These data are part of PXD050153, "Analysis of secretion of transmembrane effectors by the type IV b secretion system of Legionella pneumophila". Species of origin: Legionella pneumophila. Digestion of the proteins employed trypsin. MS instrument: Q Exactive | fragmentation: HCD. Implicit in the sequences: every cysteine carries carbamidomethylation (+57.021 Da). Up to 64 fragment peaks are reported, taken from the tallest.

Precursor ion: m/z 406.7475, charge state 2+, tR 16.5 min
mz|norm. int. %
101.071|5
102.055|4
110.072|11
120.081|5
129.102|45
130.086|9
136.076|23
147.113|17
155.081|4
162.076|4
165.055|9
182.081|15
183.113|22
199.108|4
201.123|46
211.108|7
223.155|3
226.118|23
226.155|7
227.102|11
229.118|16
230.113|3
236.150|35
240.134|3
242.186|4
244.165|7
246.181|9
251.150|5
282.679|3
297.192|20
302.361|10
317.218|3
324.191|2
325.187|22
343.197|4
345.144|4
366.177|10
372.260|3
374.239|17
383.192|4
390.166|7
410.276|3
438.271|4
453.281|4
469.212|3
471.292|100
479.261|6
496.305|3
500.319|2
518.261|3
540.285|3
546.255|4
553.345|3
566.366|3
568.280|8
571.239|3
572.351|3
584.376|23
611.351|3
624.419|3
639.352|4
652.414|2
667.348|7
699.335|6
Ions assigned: y1 147.11, y2 246.18, y3 317.22, y4 374.24, y5 471.29, y5++ 236.15, y6 584.38, b2 229.12, y1-H2O 129.10, y1-NH3 130.09, b2-H2O 211.11, b3-H2O 324.19, a1 102.06, a2 201.12, internal PG 155.08, internal PGA 226.12, internal PGAV 325.19
Leading candidate: EVLPGAVK
Reliability: almost certain, 99%
Error: +0.1 ppm; Matched intensity: 57%; Backbone bonds with an ion: 6 of 7; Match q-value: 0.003; Source protein: Protein-export membrane protein SecF (secF, A0A2S6EXV4); Organism: Legionella pneumophila; Neutral mass: 811.480 Da; Order not shown by the fragments: E1-V2